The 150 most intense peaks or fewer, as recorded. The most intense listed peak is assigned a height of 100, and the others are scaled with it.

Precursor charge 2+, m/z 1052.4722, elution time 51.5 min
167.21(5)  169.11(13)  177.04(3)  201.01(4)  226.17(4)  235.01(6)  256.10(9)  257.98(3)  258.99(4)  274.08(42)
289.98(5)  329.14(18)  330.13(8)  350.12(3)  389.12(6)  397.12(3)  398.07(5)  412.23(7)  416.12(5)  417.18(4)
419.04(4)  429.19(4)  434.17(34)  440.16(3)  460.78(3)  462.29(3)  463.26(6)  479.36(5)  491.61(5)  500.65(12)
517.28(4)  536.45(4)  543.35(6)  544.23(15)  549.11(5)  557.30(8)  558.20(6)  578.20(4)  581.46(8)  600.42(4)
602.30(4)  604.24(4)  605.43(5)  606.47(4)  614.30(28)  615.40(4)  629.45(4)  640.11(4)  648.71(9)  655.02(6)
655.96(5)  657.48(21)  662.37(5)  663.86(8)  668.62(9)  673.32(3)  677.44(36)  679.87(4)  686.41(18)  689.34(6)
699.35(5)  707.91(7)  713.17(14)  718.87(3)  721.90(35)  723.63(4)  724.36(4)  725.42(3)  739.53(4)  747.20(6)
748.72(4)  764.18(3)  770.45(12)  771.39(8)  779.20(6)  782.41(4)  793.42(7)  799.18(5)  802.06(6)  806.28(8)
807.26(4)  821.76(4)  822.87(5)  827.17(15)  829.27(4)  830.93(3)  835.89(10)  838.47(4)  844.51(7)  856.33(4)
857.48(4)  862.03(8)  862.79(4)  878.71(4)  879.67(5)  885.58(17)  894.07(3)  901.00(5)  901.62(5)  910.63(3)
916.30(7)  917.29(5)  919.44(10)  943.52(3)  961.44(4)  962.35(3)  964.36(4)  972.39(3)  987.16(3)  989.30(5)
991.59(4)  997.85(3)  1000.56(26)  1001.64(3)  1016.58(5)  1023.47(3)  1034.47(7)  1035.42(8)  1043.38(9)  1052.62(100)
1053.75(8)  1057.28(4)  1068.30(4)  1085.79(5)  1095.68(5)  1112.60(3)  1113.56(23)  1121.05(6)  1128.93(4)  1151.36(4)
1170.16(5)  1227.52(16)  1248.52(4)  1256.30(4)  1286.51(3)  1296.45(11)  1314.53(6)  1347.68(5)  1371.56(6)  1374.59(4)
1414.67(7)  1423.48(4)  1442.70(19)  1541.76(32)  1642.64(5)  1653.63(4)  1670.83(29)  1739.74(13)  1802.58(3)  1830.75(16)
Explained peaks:
177.04 → y2
274.08 → y3
434.17 → y4
662.37 → y6
429.19 → b3
544.23 → b4
657.48 → b5
770.45 → b6
885.58 → b7
1000.56 → b8
1113.56 → b9
1227.52 → b10
614.30 → b10++
1371.56 → b12
686.41 → b12++
1442.70 → b13
721.90 → b13++
1541.76 → b14
1670.83 → b15
1830.75 → b16
167.21 → a1
857.48 → a7
972.39 → a8
1043.38 → precursor-H2O++
1001.64 → b8 isotope
Peptide: (+57.02)-HPHDIIDDINSGAVEC(+57.02)PAS [0.70]; HPH(+57.02)DIIDDINSGAVEC(+57.02)PAS [0.15]
These differ only in where the modification sits.
From protein: Large ribosomal subunit protein uL11 (RPL12, P30050) | Organism: Homo sapiens | Observed mass: 2102.930 Da

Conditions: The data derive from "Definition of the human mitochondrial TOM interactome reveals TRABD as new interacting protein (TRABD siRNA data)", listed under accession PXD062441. Sampled organism(s): Homo sapiens. Recorded for this sample: strain: HEK293 Flp-In T-REx; material: whole cell lysate; medium: SILAC DMEM high glucose with 10% dialyzed FBS; time: 72 h after siRNA transfection; silac mix: TRABD siRNA versus non-targeting siRNA. Proteolysis: trypsin. Acquired on Orbitrap Ascend with HCD. Fragments were measured at unit resolution, so match them within 0.5 m/z.